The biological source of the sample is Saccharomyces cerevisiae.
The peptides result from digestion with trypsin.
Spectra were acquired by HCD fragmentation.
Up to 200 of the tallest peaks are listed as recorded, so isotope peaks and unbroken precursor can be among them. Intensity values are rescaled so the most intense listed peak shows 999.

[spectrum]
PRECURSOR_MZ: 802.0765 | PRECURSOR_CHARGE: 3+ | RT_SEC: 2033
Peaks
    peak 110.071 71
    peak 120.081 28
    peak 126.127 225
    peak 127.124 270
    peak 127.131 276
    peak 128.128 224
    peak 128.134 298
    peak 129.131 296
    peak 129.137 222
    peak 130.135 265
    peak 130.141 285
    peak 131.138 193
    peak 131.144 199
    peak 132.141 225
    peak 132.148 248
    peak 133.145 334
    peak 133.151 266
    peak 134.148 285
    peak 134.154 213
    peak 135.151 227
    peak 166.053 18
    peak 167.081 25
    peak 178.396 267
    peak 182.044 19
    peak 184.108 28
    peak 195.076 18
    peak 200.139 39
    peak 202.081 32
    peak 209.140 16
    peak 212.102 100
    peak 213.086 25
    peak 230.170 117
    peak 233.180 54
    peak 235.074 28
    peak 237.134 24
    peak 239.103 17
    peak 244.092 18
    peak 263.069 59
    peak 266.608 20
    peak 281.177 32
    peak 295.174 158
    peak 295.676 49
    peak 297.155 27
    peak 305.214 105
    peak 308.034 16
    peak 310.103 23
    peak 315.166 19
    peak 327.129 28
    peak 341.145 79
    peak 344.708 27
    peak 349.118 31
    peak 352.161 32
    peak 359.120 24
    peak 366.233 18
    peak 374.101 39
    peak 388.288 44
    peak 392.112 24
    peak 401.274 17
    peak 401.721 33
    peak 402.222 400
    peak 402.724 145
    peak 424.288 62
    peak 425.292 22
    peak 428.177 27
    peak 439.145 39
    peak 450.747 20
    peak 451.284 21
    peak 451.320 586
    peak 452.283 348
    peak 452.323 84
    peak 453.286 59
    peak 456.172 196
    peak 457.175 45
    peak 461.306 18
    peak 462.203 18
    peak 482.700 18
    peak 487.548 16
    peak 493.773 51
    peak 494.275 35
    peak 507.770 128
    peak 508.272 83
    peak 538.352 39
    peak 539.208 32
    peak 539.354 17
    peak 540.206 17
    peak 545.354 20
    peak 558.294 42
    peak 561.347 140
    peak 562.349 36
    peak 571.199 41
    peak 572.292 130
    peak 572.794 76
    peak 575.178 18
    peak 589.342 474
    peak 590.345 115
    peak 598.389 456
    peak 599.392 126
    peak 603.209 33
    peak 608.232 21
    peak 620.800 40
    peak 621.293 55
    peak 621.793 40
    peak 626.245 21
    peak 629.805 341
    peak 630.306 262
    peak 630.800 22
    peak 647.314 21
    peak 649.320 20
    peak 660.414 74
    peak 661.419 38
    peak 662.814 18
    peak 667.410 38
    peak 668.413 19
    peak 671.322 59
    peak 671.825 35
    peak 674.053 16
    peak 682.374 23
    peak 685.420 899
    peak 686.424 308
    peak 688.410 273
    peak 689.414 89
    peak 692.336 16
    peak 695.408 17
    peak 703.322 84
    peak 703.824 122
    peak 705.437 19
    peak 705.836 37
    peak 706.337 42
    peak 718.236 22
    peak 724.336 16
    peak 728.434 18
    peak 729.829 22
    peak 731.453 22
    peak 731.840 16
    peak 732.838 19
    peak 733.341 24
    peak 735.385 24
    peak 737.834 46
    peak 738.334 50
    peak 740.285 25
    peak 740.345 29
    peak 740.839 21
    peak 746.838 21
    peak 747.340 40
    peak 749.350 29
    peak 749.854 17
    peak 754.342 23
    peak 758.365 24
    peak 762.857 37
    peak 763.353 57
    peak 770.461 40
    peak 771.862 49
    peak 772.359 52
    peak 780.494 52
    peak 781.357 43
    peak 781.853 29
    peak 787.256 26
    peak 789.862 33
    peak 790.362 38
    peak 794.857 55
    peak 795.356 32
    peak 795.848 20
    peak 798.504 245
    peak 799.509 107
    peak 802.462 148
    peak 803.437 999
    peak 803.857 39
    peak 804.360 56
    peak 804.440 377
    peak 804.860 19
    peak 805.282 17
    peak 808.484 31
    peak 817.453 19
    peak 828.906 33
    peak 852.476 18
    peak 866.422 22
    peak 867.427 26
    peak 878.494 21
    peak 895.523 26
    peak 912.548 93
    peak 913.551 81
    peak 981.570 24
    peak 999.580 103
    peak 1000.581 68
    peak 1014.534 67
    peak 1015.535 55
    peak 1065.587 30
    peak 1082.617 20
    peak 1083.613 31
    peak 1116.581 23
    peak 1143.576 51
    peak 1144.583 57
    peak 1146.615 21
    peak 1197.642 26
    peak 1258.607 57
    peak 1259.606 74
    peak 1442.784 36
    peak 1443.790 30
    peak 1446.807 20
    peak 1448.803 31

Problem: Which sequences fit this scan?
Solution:
#1 (tmtpro)-FHVDPNEDM(ox)SNLSFK(tmtpro) (confidence 99%)

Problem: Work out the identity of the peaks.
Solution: 451.320 = y1, 598.389 = y2, 685.420 = y3, 798.504 = y4, 912.548 = y5, 999.580 = y6, 1146.615 = y7, 452.283 = b1, 589.342 = b2, 295.174 = b2^2+, 688.410 = b3, 344.708 = b3^2+, 402.222 = b4^2+, 450.747 = b5^2+, 1014.534 = b6, 507.770 = b6^2+, 1143.576 = b7, 572.292 = b7^2+, 1258.607 = b8, 629.805 = b8^2+, 703.322 = b9^2+, 746.838 = b10^2+, 803.857 = b11^2+, 667.410 = y3-18, 780.494 = y4-18, 895.523 = y5-17, 981.570 = y6-18, 1082.617 = y7-64, 1197.642 = y8-64, 620.800 = b8-18^2+, 621.293 = b8-17^2+, 737.834 = b10-18^2+, 794.857 = b11-18^2+, 424.288 = a1, 561.347 = a2, 660.414 = a3, 184.108 = int. PN-28, 202.081 = int. SN, 209.140 = int. HV-28, 212.102 = int. PN, 213.086 = int. DP, 235.074 = int. M(ox)S, 237.134 = int. HV, 244.092 = int. NE, 263.069 = int. DM(ox), 297.155 = int. SNL-18, 315.166 = int. SNL, 327.129 = int. DPN, 341.145 = int. PNE, 349.118 = int. M(ox)SN, 352.161 = int. HVD, 359.120 = int. NED, 374.101 = int. EDM(ox)-18, 392.112 = int. EDM(ox), 456.172 = int. DPNE, 462.203 = int. M(ox)SNL, 603.209 = int. PNEDM(ox), 110.071 = immonium H, 120.081 = immonium F, 305.214 = whole tag, 126.127 = tag reporter, 127.124 = tag reporter, 127.131 = tag reporter, 128.128 = tag reporter, 128.134 = tag reporter, 129.131 = tag reporter, 129.137 = tag reporter, 130.135 = tag reporter, 130.141 = tag reporter, 131.138 = tag reporter, 131.144 = tag reporter, 132.141 = tag reporter, 132.148 = tag reporter, 133.145 = tag reporter, 133.151 = tag reporter, 134.148 = tag reporter, 134.154 = tag reporter, 135.151 = tag reporter, 295.676 = b2^2+ M+1, 402.724 = b4^2+ M+1, 425.292 = a1 M+1, 452.323 = y1 M+1, 453.286 = b1 M+1, 457.175 = int. DPNE M+1, 508.272 = b6^2+ M+1, 562.349 = a2 M+1, 572.794 = b7^2+ M+1, 590.345 = b2 M+1, 599.392 = y2 M+1, 621.793 = b8-17^2+ M+1, 630.306 = b8^2+ M+1, 661.419 = a3 M+1, 668.413 = y3-18 M+1, 686.424 = y3 M+1, 689.414 = b3 M+1, 703.824 = b9^2+ M+1, 738.334 = b10-18^2+ M+1, 795.356 = b11-18^2+ M+1, 799.509 = y4 M+1, 804.360 = b11^2+ M+1, 804.860 = b11^2+ M+2, 913.551 = y5 M+1, 1000.581 = y6 M+1, 1015.535 = b6 M+1, 1144.583 = b7 M+1, 1259.606 = b8 M+1

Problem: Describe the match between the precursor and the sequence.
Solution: Using the theoretical m/z of 802.0748, one obtains an error of +2.1 ppm.

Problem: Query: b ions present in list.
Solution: b1, b2, b3, b4, b5, b6, b7, b8, b9, b10 and b11.

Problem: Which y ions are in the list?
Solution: y1, y2, y3, y4, y5, y6 and y7.

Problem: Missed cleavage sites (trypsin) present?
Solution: No site was missed.